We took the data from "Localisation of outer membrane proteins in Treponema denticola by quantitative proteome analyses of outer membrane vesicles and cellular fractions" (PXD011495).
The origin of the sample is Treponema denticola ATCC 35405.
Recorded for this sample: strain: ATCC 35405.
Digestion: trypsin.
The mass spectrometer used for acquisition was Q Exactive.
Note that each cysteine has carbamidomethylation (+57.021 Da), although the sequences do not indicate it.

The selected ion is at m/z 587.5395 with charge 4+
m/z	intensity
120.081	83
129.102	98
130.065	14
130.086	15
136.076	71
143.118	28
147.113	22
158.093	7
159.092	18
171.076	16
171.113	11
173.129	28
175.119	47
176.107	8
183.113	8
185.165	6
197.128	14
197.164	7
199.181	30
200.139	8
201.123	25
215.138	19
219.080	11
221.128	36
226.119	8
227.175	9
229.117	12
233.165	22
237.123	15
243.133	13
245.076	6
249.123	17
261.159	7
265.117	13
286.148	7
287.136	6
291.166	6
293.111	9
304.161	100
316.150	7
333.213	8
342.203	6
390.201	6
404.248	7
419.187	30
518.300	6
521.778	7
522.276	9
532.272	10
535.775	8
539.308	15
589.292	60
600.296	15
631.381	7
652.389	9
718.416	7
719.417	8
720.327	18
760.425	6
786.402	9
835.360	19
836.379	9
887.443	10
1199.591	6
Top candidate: IIKHDNWYEITVDMGLDER [confident]
Modified residues: none
Mass error: -1.1 ppm
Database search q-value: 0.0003
Protein match: VWFA domain-containing protein (TDE_0841, Q73PF8)
Location: 167-185
Neutral mass: 2346.129 Da
Residues whose order the peaks leave open: K3-Y8, I10-V12
Marked peaks: immonium Y 136.076, y1-NH3 158.093, immonium W 159.092, y1 175.119, a2 199.181, b2 227.175, y2-H2O 286.148, y2-NH3 287.136, y2 304.161, internal TVD 316.150, y3 419.187, y4 532.272, b8^2+ 535.775, y5 589.292, b9^2+ 600.296, y6 720.327, y7 835.360, b9 1199.591